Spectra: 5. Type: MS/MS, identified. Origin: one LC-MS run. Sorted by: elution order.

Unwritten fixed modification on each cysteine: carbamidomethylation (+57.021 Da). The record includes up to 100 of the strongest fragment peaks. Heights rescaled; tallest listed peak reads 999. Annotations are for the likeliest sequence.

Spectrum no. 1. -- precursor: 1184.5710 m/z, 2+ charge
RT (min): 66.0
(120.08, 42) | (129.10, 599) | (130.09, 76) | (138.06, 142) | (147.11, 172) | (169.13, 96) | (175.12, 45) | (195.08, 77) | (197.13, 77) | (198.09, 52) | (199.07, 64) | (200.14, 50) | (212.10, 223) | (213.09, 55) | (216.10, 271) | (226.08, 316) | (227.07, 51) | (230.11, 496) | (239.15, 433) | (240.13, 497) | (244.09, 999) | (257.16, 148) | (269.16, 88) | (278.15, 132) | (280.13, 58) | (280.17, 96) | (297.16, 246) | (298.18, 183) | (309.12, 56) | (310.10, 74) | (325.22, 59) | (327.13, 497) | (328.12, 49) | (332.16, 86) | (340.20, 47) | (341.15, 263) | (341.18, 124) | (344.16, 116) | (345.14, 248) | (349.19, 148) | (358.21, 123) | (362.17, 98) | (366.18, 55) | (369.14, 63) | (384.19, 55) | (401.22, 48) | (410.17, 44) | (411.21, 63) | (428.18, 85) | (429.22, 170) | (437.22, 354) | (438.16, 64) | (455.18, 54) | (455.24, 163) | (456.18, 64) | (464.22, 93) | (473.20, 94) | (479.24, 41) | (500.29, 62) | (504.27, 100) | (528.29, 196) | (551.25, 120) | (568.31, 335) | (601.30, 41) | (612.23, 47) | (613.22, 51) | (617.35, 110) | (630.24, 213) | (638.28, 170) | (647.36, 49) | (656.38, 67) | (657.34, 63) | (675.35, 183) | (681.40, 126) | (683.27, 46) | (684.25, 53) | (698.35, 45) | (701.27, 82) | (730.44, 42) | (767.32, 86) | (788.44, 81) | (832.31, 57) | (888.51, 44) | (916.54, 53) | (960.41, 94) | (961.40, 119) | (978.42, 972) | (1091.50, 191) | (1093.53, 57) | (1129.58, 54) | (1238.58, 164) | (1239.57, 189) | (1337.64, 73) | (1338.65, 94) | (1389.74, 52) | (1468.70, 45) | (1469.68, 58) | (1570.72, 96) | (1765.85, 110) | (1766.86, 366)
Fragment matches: 147.11: y1 +K, 278.15: y2 +M, 349.19: y3 +A, 464.22: y4 +D, 551.25: y5 +S, 638.28: y6 +S, 767.32: y7 +E, 978.42: y9 +PN, 1091.50: y10 +L, 1238.58: y11 +F, 1337.64: y12 +V, 1765.85: y16, 244.09: b2 +NE, 345.14: b3 +T, 473.20: b4 +Q, 601.30: b5 +K, 698.35: b6 +P, 129.10: y1-H2O, 130.09: y1-NH3, 332.16: y3-NH3, 960.41: y9-H2O, 961.40: y9-NH3, 226.08: b2-H2O, 227.07: b2-NH3, 327.13: b3-H2O, 328.12: b3-NH3, 455.18: b4-H2O, 456.18: b4-NH3, 216.10: a2, 280.17: internal-PVT-H2O, 298.18: internal-PVT, 325.22: internal-KPV, 340.20: internal-TQK-H2O, 341.15: internal-PNE, 358.21: internal-TQK, 428.18: internal-PNES, 479.24: internal-TMVF, 528.29: internal-PVTMV, 630.24: internal-PNESSD, 675.35: internal-PVTMVF, 120.08: immonium F, 1239.57: y11+i, 1338.65: y12+i, 1766.86: y16+i
Call: NETQKPVTMVFLPNESSDAMK selected as M+2
Probability correct: 90%
Close rivals: none
Modifications: none
Protein match: Lipoprotein, putative (TDE_1356, Q73N00)

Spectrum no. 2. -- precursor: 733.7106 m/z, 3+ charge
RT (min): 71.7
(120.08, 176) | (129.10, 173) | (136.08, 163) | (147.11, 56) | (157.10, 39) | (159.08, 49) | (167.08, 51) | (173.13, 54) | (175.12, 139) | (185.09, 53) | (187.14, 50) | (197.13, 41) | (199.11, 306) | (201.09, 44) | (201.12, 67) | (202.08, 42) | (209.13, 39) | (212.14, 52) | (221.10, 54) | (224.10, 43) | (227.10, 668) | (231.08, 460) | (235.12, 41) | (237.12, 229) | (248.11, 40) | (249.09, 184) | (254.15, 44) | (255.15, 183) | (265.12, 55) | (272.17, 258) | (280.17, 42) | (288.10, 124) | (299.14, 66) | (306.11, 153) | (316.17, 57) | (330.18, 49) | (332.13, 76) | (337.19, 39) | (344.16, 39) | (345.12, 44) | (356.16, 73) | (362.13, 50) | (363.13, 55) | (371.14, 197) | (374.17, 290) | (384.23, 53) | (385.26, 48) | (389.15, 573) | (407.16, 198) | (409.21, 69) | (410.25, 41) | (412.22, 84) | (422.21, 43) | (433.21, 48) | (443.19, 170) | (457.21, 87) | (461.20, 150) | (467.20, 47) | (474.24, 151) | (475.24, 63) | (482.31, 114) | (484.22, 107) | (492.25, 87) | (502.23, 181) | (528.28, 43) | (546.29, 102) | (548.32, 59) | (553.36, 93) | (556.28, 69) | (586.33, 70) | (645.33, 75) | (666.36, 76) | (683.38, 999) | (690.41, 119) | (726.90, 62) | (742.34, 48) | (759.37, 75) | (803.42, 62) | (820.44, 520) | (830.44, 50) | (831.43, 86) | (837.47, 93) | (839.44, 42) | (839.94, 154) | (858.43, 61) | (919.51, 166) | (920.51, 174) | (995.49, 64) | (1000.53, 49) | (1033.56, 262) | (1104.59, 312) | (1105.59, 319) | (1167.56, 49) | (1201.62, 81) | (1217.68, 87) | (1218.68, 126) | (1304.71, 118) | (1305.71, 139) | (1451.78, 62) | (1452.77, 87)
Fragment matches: 175.12: y1 +R, 272.17: y2 +P, 385.26: y3 +L, 586.33: y5 +SN, 683.38: y6 +P, 820.44: y7 +H, 919.51: y8 +V, 1033.56: y9 +N, 1104.59: y10 +A, 1217.68: y11 +L, 1304.71: y12 +S, 1451.78: y13 +F, 839.44: y15(2+) +PE, 159.08: b2 +GT, 306.11: b3 +M(+15.99), 407.16: b4 +T, 255.15: y2-NH3, 666.36: y6-NH3, 803.42: y7-NH3, 830.44: y15-H2O(2+), 288.10: b3-H2O, 389.15: b4-H2O, 502.23: b5-H2O, 299.14: internal-PSN, 356.16: internal-PEF-H2O, 374.17: internal-PEF, 412.22: internal-PSNL, 422.21: internal-ANVH, 461.20: internal-PEFS, 645.33: internal-PEFSLA, 120.08: immonium F, 839.94: y15(2+)+i, 920.51: y8+i, 1105.59: y10+i, 1218.68: y11+i, 1305.71: y12+i, 1452.77: y13+i
Call: GTM(+15.99)TIPEFSLANVHPSNLPR selected as M+2
Probability correct: 99%
Close rivals: none
Modifications: oxidation on M3
Protein match: Carbon starvation protein CstA, putative (TDE_0012, Q73RS3)

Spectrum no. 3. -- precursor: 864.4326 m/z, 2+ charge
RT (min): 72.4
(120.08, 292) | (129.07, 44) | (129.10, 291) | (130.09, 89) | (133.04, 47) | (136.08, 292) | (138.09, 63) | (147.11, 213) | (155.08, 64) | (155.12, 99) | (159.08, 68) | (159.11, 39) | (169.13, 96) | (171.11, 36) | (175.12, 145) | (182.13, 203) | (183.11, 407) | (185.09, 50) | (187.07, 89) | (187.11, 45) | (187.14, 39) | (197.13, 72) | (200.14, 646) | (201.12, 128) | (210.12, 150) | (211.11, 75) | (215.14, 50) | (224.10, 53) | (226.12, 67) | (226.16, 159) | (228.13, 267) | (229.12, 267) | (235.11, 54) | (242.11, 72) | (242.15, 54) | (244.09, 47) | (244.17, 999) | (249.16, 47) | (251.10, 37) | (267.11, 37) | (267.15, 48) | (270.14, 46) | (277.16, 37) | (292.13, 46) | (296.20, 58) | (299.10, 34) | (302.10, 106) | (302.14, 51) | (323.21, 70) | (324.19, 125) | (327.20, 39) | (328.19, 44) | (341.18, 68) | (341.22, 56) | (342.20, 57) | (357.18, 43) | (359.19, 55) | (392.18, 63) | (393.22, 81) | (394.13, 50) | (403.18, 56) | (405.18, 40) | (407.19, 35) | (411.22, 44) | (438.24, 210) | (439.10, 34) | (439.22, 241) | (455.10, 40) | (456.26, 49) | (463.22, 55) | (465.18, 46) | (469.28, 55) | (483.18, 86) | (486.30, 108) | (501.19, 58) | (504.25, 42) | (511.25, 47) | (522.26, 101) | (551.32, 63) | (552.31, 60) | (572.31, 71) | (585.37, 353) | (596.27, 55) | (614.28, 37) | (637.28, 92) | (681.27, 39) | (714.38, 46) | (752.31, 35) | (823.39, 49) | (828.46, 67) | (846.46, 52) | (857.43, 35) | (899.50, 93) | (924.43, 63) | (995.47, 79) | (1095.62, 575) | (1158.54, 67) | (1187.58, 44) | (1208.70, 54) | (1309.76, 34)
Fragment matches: 147.11: y1 +K, 244.17: y2 +P, 359.19: y3 +D, 522.26: y4 +Y, 637.28: y5 +D, 823.39: y7 +SV, 924.43: y8 +T, 995.47: y9 +A, 1158.54: y10 +Y, 228.13: b2 +QV, 341.22: b3 +L, 129.10: y1-H2O, 130.09: y1-NH3, 226.16: y2-H2O, 341.18: y3-H2O, 504.25: y4-H2O, 210.12: b2-H2O, 211.11: b2-NH3, 323.21: b3-H2O, 324.19: b3-NH3, 438.24: b4-H2O, 439.22: b4-NH3, 551.32: b5-H2O, 552.31: b5-NH3, 714.38: b6-H2O, 200.14: a2, 159.11: internal-SV-CO, 187.11: internal-SV, 201.12: internal-LD-CO, 229.12: internal-LD, 235.11: internal-YA, 249.16: internal-LY-CO, 277.16: internal-LY, 302.14: internal-SVD, 328.19: internal-VLD, 342.20: internal-LDL, 392.18: internal-DLY, 394.13: internal-DYD, 403.18: internal-TSVD, 463.22: internal-DLYA, 136.08: immonium Y
Call: QVLDLYATSVDYDPK selected as M+1
Probability correct: 99%
Close rivals: none
Modifications: none
Protein match: Cell filamentation protein Fic (TDE_0367, Q73QS6)

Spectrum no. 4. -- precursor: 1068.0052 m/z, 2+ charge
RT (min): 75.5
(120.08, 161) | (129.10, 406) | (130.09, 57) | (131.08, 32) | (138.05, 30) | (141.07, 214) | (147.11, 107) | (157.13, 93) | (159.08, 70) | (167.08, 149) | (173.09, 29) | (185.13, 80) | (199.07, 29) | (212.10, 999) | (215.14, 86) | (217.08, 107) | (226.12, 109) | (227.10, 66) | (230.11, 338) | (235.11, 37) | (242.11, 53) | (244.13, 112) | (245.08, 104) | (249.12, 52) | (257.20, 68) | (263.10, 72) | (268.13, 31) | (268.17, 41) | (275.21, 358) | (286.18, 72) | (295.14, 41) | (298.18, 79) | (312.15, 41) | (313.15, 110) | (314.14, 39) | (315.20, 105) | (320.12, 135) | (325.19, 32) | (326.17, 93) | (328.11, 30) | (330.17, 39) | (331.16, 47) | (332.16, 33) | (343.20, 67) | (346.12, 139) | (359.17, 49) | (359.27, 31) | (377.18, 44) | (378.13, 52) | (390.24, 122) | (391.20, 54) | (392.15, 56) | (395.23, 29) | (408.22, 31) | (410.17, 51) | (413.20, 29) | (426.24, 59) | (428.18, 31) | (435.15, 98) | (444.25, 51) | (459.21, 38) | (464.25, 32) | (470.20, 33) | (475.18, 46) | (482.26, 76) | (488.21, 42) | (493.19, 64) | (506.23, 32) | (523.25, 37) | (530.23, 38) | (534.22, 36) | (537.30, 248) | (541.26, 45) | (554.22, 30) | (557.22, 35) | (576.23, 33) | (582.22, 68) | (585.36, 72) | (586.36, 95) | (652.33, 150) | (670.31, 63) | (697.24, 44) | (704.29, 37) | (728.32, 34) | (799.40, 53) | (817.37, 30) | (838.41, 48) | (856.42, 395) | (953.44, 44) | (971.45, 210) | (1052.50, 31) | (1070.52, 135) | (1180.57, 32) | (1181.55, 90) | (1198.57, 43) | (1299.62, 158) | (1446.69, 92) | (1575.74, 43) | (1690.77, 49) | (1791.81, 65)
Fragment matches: 147.11: y1 +K, 275.21: y2 +K, 390.24: y3 +D, 537.30: y4 +F, 652.33: y5 +D, 799.40: y6 +F, 856.42: y7 +G, 971.45: y8 +D, 1070.52: y9 +V, 1198.57: y10 +Q, 1299.62: y11 +T, 1446.69: y12 +F, 1575.74: y13 +E, 1690.77: y14 +D, 1791.81: y15 +T, 159.08: b2 +GT, 230.11: b3 +A, 343.20: b4 +L, 129.10: y1-H2O, 130.09: y1-NH3, 257.20: y2-H2O, 838.41: y7-H2O, 953.44: y8-H2O, 1052.50: y9-H2O, 1180.57: y10-H2O, 1181.55: y10-NH3, 141.07: b2-H2O, 212.10: b3-H2O, 325.19: b4-H2O, 426.24: b5-H2O, 541.26: b6-H2O, 670.31: b7-H2O, 817.37: b8-H2O, 131.08: a2, 315.20: a4, 157.13: internal-AL-CO, 173.09: internal-TA, 185.13: internal-AL, 199.07: internal-TD-H2O, 215.14: internal-LT, 217.08: internal-TD, 235.11: internal-FD-CO, 244.13: internal-DK, 245.08: internal-DE, 249.12: internal-FT, 263.10: internal-FD, 268.17: internal-TAL-H2O, 286.18: internal-TAL, 312.15: internal-LTD-H2O, 320.12: internal-DGF, 328.11: internal-TDE-H2O, 330.17: internal-LTD, 346.12: internal-TDE, 359.17: internal-FTQ-H2O, 377.18: internal-FTQ, 378.13: internal-DFD, 391.20: internal-FDK, 392.15: internal-DEF, 435.15: internal-DGFD, 459.21: internal-LTDE, 493.19: internal-TDEF, 506.23: internal-EFTQ, 120.08: immonium F
Call: GTALTDEFTQVDGFDFDKK selected as M+1
Probability correct: 99%
Close rivals: none
Modifications: none
Protein match: Peptidase S9 prolyl oligopeptidase catalytic domain-containing protein (TDE_0100, Q73RI8)

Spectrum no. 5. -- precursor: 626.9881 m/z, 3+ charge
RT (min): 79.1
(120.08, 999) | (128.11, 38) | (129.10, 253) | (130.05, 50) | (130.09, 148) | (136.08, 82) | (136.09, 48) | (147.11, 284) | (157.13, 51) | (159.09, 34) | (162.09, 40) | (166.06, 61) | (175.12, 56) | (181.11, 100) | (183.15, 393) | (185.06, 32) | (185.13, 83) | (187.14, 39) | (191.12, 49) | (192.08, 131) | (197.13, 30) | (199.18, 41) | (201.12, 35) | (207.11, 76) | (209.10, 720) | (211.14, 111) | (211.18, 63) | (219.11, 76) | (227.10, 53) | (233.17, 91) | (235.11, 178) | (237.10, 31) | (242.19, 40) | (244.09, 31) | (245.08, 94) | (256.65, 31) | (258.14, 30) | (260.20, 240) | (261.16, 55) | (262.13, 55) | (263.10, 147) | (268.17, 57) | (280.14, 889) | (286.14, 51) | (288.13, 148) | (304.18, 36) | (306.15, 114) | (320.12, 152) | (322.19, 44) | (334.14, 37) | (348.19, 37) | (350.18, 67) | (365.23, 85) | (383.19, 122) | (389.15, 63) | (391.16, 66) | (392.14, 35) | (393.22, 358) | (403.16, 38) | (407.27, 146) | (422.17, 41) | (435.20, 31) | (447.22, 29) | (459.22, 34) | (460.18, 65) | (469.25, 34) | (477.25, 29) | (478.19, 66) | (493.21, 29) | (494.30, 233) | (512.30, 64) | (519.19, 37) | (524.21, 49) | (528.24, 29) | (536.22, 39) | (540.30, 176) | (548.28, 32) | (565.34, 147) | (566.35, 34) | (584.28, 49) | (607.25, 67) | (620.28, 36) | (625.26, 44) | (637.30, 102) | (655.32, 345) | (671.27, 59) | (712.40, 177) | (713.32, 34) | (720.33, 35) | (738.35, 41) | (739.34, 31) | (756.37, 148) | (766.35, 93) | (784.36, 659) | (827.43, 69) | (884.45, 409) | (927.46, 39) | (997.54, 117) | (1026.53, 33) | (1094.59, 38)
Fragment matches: 147.11: y1 +K, 260.20: y2 +L, 407.27: y3 +F, 494.30: y4 +S, 565.34: y5 +A, 712.40: y6 +F, 827.43: y7 +D, 884.45: y8 +G, 997.54: y9 +L, 1094.59: y10 +P, 209.10: b2 +AH, 280.14: b3 +A, 393.22: b4 +L, 540.30: b5 +F, 655.32: b6 +D, 784.36: b7 +E, 129.10: y1-H2O, 130.09: y1-NH3, 242.19: y2-H2O, 348.19: y6-NH3(2+), 262.13: b3-H2O, 766.35: b7-H2O, 181.11: a2, 365.23: a4, 512.30: a5, 756.37: a7, 157.13: internal-AL-CO, 183.15: internal-PL-CO, 185.13: internal-AL, 191.12: internal-FA-CO, 207.11: internal-SF-CO, 211.14: internal-PL, 219.11: internal-FA, 227.10: internal-EP, 233.17: internal-LF-CO, 235.11: internal-SF, 245.08: internal-DE, 261.16: internal-LF, 263.10: internal-FD, 268.17: internal-PLG, 286.14: internal-LGD, 288.13: internal-FAS-H2O, 306.15: internal-FAS, 320.12: internal-GDF, 322.19: internal-HAL, 334.14: internal-DFA, 383.19: internal-PLGD, 391.16: internal-GDFA, 392.14: internal-FDE, 447.22: internal-ALFD, 469.25: internal-HALF, 120.08: immonium F
Call: AHALFDEPLGDFASFLK selected as M+1
Probability correct: 99%
Close rivals: none
Modifications: none
Protein match: ATP-dependent helicase HrpA, putative (TDE_1654, Q73M56)

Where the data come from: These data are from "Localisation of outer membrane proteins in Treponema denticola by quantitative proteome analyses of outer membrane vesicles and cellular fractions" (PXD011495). Sample source (organism): Treponema denticola ATCC 35405. Sample details: strain: ATCC 35405. Enzymatic digestion was performed using trypsin. Measured on Q Exactive (HCD).